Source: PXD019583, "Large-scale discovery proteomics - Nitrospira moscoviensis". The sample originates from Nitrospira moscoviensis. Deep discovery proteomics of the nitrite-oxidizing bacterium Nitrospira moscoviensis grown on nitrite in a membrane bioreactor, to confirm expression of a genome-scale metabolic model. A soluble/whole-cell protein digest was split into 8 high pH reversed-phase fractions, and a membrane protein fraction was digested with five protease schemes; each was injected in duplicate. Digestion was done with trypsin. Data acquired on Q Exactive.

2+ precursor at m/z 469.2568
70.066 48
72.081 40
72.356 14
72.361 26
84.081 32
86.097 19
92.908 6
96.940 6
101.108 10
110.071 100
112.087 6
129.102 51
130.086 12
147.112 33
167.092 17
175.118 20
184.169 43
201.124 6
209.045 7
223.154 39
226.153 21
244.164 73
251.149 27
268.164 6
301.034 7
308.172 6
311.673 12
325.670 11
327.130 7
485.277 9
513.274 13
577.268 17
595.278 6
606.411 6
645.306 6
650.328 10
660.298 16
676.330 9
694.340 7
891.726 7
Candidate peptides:
- HINETVPK 95%
Molecular formula: C41H68N12O13
Monoisotopic mass: 936.5029 Da
Share of listed intensity explained: 68%
Protein: DNA ligase (ATP) (ykoU, A0A0K2GDN5)
Position in protein: 664-671
Order not fixed by the main ion series: H1-I2, N3-T5
Assignments: 70.066: immonium P, 72.081: immonium V, 84.081: immonium K-NH3, 86.097: immonium L/I, 101.108: immonium K, 110.071: immonium H, 129.102: y1-H2O, 130.086: y1-NH3, 147.112: y1, 201.124: int TV, 223.154: a2, 226.153: y2-H2O, 244.164: y2, 251.149: b2, 577.268: b5-H2O, 595.278: b5, 676.330: b6-H2O, 694.340: b6